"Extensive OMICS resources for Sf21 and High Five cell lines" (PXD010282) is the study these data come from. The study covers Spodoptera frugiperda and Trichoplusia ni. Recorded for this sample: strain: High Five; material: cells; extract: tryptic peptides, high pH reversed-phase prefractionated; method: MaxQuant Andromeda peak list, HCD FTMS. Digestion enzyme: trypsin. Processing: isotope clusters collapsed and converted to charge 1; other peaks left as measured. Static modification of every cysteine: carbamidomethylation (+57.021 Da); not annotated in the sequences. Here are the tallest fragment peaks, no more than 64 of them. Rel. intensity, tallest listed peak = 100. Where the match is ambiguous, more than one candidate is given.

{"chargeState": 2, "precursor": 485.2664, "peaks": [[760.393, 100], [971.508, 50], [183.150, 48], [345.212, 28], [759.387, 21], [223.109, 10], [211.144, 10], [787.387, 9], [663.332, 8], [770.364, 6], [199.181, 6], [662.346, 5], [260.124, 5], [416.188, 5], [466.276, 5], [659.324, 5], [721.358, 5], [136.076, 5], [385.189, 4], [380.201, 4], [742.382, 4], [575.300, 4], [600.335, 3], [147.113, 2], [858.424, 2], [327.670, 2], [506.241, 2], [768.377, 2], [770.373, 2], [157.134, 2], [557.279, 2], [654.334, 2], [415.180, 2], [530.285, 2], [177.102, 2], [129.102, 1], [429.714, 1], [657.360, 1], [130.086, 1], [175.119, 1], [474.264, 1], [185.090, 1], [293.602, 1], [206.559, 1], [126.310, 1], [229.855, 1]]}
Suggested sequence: PIPSTEPTK (99%)
Elemental formula: C43H72N10O15
Calculated monoisotopic mass: 968.5179 Da
Precursor mass error: +0.4 ppm
Bonds covered: 6 of 8
Neutral mass: 968.518 Da
Order not fixed by the main ion series: P1-I2, P7-T8
Matched peaks: y1-H2O at 129.102 | y1-NH3 at 130.086 | y1 at 147.113 | a2 at 183.150 | b2 at 211.144 | y3 at 345.212 | y7²⁺ at 380.201 | int. PSTE at 415.180 | y4 at 474.264 | y5 at 575.300 | y6 at 662.346 | y7 at 759.387